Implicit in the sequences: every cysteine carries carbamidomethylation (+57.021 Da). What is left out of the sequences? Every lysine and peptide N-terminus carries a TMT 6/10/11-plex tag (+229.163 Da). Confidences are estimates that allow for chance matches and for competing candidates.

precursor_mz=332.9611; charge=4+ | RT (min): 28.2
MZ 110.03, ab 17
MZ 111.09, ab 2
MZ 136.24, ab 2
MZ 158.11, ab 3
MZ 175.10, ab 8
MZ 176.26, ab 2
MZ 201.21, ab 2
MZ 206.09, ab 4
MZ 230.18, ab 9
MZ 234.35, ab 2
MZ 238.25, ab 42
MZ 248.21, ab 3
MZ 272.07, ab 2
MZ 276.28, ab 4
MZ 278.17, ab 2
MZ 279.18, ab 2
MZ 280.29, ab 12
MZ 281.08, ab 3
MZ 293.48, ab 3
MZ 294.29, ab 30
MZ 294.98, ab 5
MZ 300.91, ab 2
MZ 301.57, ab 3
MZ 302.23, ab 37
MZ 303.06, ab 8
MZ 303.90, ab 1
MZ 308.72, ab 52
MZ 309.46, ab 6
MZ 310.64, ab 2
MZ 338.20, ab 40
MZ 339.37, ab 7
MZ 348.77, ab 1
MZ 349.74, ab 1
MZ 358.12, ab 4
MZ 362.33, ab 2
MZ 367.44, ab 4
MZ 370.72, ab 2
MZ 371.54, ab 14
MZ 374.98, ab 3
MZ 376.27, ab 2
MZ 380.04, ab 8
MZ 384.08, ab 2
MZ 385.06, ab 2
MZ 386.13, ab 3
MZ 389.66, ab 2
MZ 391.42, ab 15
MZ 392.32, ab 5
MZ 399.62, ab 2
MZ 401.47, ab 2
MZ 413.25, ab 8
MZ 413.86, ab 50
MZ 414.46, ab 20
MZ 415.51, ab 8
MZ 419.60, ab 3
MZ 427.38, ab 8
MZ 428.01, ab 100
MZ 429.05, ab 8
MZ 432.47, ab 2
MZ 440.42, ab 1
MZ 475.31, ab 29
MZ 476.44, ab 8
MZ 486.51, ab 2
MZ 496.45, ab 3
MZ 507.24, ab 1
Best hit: KGPIHYR
Confidence: probable, 95%
PTMs: only the fixed ones; Elemental formula: C56[13C]8H103N15[15N]2O13; Monoisotopic mass: 1327.8130 Da; Cleavages seen: 4 of 6; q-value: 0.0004; From protein: 60S ribosomal protein L13a (PCAL00307_LOCUS20753, A0A7S4A6M8); Stretches of unproven order: G2-I4
Peak annotations:
110.03: H immonium
175.10: y1
238.25: y3^2
294.29: b1^2
338.20: y2
371.54: b3^2 or y6^2
428.01: b4^2
475.31: y3
476.44: y3+i

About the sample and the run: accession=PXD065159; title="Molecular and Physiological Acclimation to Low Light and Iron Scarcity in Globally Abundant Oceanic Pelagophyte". The sample derives from Pelagomonas calceolata. Conditions of this sample: strain: CCMP1756; material: cells; medium: Aquil synthetic seawater; mixed conditions: iron replete, deplete and resupply at high and low light, day and night, plus pooled reference; fraction: 9. Digest: trypsin. MS/MS on LTQ Orbitrap Velos, fragmentation by CID. Fragment tolerance: 0.5 m/z.